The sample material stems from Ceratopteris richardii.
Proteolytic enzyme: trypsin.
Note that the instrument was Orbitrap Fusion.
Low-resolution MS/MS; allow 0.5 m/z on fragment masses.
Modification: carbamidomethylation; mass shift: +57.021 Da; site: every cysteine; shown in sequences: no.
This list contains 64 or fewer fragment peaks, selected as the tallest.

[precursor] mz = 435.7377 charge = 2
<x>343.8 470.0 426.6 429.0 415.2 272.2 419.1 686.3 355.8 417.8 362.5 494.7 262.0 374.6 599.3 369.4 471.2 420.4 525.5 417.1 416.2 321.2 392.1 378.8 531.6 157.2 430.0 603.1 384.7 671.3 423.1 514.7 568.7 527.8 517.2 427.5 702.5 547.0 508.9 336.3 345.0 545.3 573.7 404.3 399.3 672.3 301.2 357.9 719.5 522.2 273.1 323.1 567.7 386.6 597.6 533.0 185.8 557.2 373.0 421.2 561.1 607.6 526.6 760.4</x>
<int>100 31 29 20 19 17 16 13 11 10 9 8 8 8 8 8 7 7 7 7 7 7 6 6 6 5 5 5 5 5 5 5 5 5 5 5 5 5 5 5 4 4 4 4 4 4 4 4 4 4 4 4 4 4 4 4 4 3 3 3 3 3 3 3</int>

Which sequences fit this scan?
AISETPPR - 90%

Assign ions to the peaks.
343.8 -> y6^2+ | 470.0 -> y4 | 426.6 -> precursor-18^2+ | 272.2 -> y2 or b3 | 686.3 -> y6 | 599.3 -> y5 or b6

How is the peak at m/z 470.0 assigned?
The ion at m/z 470.0 is y4, corresponding to the last 4 residues (TPPR), charge 1+.